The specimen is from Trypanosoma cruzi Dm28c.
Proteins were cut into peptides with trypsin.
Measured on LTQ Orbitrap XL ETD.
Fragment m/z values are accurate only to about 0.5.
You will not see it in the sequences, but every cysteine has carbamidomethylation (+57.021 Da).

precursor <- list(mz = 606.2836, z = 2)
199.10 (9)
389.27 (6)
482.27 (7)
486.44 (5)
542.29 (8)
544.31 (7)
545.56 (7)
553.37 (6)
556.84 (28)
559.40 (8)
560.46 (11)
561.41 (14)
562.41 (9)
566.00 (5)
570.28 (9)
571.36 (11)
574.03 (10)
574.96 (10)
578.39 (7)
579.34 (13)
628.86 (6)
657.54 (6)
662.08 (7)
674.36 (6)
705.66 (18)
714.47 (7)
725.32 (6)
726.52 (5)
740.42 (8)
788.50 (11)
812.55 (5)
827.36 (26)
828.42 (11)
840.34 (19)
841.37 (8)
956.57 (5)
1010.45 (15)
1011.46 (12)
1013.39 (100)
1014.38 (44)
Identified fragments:
* 482.27 = y4
* 740.42 = y6
* 827.36 = y7
* 956.57 = y8
* 1013.39 = y9
* 556.84 = y10^2+
* 199.10 = b2
* 828.42 = y7 M+1
* 1014.38 = y9 M+1
Peptide: VVGESEEMGFK, 99%
Modified residues: none; Formula: C52H82N12O19S; Precursor error: -1.1 ppm; Measured neutral mass: 1210.553 Da